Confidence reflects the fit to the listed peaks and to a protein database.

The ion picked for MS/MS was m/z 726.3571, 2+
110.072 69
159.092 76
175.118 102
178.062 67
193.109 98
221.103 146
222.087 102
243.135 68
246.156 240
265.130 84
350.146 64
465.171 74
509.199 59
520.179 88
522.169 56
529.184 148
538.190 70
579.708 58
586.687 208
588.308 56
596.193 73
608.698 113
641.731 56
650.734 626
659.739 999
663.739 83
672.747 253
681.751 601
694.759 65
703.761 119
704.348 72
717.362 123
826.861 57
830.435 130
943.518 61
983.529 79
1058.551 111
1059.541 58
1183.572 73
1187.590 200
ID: [Delta:H(2)C(2)]-THEDILENLDAR, 85%
Precursor error: -3.8 ppm
Intensity explained: 19%
Bond coverage: 7 of 11
Protein match: 3-mercaptopyruvate sulfurtransferase (Mpst, Q99J99)
Location: 165-176
Organism: Mus musculus
Measured neutral mass: 1450.700 Da
Order not shown by the fragments: T1-H2, L6-E7, N8-D10
Ions assigned:
- 110.07: immonium H
- 175.12: y1
- 246.16: y2
- 265.13: b2
- 509.20: b4
- 588.31: y5
- 830.44: y7
- 943.52: y8
- 1058.55: y9
- 1187.59: y10

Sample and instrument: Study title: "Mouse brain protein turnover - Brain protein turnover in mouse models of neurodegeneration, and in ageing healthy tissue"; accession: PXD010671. The sample is from Mus musculus. Experimental condition: medium: heavy lysine (13C6-lysine) diet. Proteins were subjected to digestion with trypsin. Setup: Q Exactive, HCD.